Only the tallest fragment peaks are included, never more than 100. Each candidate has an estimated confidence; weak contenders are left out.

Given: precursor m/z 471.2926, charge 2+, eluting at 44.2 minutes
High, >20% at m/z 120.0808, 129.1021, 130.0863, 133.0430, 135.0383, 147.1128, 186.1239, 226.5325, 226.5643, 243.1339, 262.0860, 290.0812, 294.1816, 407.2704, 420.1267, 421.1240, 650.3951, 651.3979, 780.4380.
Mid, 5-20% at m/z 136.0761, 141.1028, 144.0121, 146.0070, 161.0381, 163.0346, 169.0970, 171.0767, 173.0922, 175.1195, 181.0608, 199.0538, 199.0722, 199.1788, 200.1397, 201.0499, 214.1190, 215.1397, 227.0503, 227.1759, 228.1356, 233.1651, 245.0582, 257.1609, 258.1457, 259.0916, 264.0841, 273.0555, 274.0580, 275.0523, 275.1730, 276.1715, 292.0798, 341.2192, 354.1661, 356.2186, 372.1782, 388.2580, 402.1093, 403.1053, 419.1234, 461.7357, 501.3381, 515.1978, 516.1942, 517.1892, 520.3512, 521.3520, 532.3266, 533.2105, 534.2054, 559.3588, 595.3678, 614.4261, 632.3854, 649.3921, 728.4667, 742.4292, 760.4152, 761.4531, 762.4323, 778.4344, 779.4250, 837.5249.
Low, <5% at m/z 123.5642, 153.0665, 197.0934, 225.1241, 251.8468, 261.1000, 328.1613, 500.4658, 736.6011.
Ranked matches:
1. NVNLLLQK (prob. 99%)
Mods: none
Theoretical neutral mass: 940.5706 Da
Precursor error: +0.1 ppm
Bond coverage: 6 of 7
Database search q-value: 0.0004
Source protein: AP complex subunit beta (FOMPIDRAFT_150931, S8FCD4)
Position in protein: 306-313
Stretches of unproven order: N1-V2
Assignments:
- 129.1021: y1-H2O
- 130.0863: y1-NH3
- 147.1128: y1
- 186.1239: a2
- 197.0934: b2-NH3
- 214.1190: b2
- 257.1609: y2-H2O
- 258.1457: y2-NH3
- 275.1730: y2
- 328.1613: b3
- 341.2192: int NLL
- 356.2186: y6-NH3²⁺
- 388.2580: y3
- 501.3381: y4
- 614.4261: y5
- 650.3951: b6-NH3
- 728.4667: y6
- 778.4344: b7-NH3

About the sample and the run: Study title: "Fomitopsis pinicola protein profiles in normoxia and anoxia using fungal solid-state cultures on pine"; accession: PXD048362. Sample origin: Fomitopsis pinicola. For digestion, trypsin was used. Acquired on Orbitrap Exploris 480.